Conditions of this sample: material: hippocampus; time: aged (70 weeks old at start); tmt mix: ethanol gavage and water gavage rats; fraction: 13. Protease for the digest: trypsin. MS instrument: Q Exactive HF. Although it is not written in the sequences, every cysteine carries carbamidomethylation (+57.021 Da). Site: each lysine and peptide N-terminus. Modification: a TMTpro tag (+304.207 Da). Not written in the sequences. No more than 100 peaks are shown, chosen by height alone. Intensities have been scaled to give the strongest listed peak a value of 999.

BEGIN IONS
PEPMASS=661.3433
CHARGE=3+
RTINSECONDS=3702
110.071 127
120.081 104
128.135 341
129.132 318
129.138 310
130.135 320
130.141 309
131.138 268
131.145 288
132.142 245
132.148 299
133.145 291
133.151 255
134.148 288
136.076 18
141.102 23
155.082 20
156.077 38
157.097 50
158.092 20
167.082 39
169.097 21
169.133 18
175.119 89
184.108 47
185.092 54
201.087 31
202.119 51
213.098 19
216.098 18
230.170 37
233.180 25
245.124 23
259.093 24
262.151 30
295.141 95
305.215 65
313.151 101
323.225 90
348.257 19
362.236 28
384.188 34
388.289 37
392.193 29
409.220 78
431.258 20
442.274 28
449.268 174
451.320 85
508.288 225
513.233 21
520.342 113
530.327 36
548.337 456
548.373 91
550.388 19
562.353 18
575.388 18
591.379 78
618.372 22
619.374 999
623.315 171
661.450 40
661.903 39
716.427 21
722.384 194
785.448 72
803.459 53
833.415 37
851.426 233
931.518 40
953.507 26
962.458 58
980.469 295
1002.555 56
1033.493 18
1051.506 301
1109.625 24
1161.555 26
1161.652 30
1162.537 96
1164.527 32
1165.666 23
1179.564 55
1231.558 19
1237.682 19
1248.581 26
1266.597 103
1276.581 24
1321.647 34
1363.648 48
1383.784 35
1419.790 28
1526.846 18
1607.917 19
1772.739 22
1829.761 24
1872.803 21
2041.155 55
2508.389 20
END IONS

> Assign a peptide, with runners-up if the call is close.
  GSVAPSQAEEVDVFSR	high

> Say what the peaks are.
120.081 -> Imm-F | 128.135 -> reporter | 129.132 -> reporter | 129.138 -> reporter | 130.135 -> reporter | 130.141 -> reporter | 131.138 -> reporter | 131.145 -> reporter | 132.142 -> reporter | 132.148 -> reporter | 133.145 -> reporter | 133.151 -> reporter | 134.148 -> reporter | 141.102 -> int AP-CO | 157.097 -> int PS-CO | 158.092 -> y1-NH3 | 167.082 -> int PS-H2O | 169.097 -> int AP | 175.119 -> y1 | 185.092 -> int PS | 201.087 -> int AE | 216.098 -> int SQ | 245.124 -> y2-NH3 | 259.093 -> int EE | 262.151 -> y2 | 295.141 -> int PSQ-H2O | 305.215 -> cleaved tag | 313.151 -> int PSQ | 362.236 -> b1 | 384.188 -> int APSQ | 392.193 -> y3-NH3 | 409.220 -> y3 | 431.258 -> b2-H2O | 449.268 -> b2 | 508.288 -> y4 | 513.233 -> int PSQAE | 520.342 -> a3 | 530.327 -> b3-H2O | 548.337 -> b3 | 591.379 -> a4 | 619.374 -> b4 | 623.315 -> y5 | 716.427 -> b5 | 722.384 -> y6 | 785.448 -> b6-H2O | 803.459 -> b6 | 833.415 -> y7-H2O | 851.426 -> y7 | 931.518 -> b7 | 962.458 -> y8-H2O | 980.469 -> y8 | 1002.555 -> b8 | 1033.493 -> y9-H2O | 1051.506 -> y9 | 1161.555 -> y10-H2O | 1162.537 -> y10-NH3 | 1179.564 -> y10 | 1248.581 -> y11-H2O | 1266.597 -> y11 | 1363.648 -> y12

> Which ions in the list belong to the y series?
y1, y2, y3, y4, y5, y6, y7, y8, y9, y10, y11 and y12.